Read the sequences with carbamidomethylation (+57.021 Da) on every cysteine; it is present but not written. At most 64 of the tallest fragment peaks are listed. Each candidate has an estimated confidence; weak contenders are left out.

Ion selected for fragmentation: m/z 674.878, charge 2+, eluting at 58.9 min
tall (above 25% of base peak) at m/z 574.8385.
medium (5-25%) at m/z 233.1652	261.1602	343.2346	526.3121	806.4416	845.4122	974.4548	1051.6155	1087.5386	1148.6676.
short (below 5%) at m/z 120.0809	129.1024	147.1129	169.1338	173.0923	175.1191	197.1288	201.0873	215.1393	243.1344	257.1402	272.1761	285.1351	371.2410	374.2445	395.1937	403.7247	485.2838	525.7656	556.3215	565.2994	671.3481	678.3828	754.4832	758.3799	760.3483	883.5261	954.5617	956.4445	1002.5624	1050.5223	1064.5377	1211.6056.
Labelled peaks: 574.8385 = y11++, 526.3121 = y10++, 1051.6155 = y10, 343.2346 = y3, 1148.6676 = y11, 147.1129 = y1, 173.0923 = a2, 201.0873 = b2, 129.1024 = y1-H2O, 954.5617 = y9, 754.4832 = y7, 883.5261 = y8, 395.1937 = b4, 169.1338 = internal-PV-CO, 565.2994 = internal-PPAEGL, 197.1288 = internal-PV
Putative IDs:
1. AEPPAEGLLQPVK, 99%
Molecular formula: C61H101N15O19
Calculated monoisotopic mass: 1347.7398 Da
Cleavages seen: 7 of 12
Neutral mass: 1347.741 Da
Order not shown by the fragments: A1-E2, G7-Q10, P11-V12
Likely co-fragmented peptide: LFLESSDANPVR, 2+, precursor 674.35. Ions: 175.1191 = y1, 261.1602 = b2, 371.2410 = y3, 374.2445 = b3, 485.2838 = y4, 556.3215 = y5, 671.3481 = y6, 758.3799 = y7, 845.4122 = y8, 974.4548 = y9, 1087.5386 = y10

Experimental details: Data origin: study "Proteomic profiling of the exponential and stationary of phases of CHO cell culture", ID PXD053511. Species of origin: Cricetulus griseus. Conditions of this sample: strain: CHO-K1GS (non-antibody producing); material: cell pellet; medium: CD FortiCHO with 4 mM L-glutamine; treatment: cycloheximide before harvest; dose: 100 µg/ml for 5 min; time: 96 h (exponential phase). Protein cleavage by trypsin. The mass spectrometer used was Orbitrap Eclipse, with HCD as the fragmentation method.